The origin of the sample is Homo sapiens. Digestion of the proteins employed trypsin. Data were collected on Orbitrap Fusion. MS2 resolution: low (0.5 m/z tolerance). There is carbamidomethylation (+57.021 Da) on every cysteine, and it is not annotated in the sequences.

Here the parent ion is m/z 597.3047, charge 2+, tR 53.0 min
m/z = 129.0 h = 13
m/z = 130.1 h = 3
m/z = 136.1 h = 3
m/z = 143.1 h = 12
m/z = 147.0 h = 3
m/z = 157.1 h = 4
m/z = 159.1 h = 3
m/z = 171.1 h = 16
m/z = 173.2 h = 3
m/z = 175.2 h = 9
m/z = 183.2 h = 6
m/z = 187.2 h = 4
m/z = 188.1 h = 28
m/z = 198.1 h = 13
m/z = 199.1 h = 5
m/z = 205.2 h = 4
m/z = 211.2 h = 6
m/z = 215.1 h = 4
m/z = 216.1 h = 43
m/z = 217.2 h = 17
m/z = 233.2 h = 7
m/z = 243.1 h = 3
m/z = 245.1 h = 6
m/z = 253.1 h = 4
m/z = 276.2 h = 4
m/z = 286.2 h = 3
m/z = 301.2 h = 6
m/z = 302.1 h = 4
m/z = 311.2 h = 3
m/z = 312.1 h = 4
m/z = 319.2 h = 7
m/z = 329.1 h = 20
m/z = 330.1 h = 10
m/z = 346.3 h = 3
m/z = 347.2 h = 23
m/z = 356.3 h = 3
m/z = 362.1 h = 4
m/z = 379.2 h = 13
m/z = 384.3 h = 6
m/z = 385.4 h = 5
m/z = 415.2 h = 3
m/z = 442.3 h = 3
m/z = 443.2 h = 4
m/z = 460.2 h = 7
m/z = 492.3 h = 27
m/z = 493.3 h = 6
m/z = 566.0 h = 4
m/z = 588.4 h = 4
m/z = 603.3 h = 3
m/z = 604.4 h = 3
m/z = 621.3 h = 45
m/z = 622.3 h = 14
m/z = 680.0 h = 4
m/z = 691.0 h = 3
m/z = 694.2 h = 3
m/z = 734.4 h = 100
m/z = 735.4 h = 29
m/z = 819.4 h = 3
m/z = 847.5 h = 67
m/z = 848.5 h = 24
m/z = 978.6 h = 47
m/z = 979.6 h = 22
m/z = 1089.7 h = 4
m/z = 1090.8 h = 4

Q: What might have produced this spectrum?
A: SQIMNCLLSK (almost certain, 99%)

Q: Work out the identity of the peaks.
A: 129.0: y1-H2O, 147.0: y1, 188.1: a2, 198.1: b2-H2O, 216.1: b2, 301.2: a3, 311.2: b3-H2O, 312.1: b3-NH3, 329.1: b3, 347.2: y3, 588.4: parent-H2O 2+, 603.3: y5-NH3, 734.4: y6, 735.4: y6 iso1, 819.4: a7, 847.5: b7, 848.5: b7 iso1, 978.6: y8, 979.6: y8 iso1

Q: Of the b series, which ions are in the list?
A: b2, b3 and b7.

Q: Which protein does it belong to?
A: Interferon-induced very large GTPase 1 (GVINP1, Q7Z2Y8), residues 1064 to 1073.

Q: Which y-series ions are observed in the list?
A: y1, y3, y6 and y8.